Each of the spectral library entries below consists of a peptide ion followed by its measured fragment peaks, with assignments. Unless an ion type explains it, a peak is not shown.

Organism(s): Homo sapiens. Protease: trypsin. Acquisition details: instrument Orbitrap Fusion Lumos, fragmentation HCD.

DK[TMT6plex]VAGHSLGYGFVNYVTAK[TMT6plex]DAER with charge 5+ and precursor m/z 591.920
m/z 510.289 (I=999) y7++
m/z 657.853 (I=848) b11++
m/z 698.375 (I=738) y10++
m/z 559.822 (I=608) y8++
m/z 120.080 (I=460) F immonium
m/z 731.889 (I=419) b12++ isotope
m/z 641.353 (I=415) y9++
m/z 547.812 (I=411) b9++
m/z 136.075 (I=395) Y immonium
m/z 731.388 (I=346) b12++
m/z 462.759 (I=332) b7++
m/z 375.199 (I=259) y3+
m/z 629.343 (I=219) b10++
m/z 838.451 (I=169) b14++ isotope
m/z 175.118 (I=152) y1+
m/z 689.862 (I=151) y10-NH3++
m/z 519.301 (I=134) b8++
m/z 459.764 (I=118) y6++
m/z 419.243 (I=117) b6++
m/z 780.922 (I=112) b13++
m/z 700.418 (I=108) b5+
m/z 837.942 (I=105) b14++
m/z 837.478 (I=103) b6+
m/z 230.170 (I=101) cleaved tag
m/z 453.754 (I=100) b7-H2O++
m/z 739.897 (I=96) y11-NH3++ isotope
m/z 739.398 (I=92) y11-NH3++
m/z 648.847 (I=84) b11-H2O++
m/z 645.375 (I=79) int(TAK[TMT6plex]D)
m/z 473.294 (I=79) b2+
Estimated confidence: 99%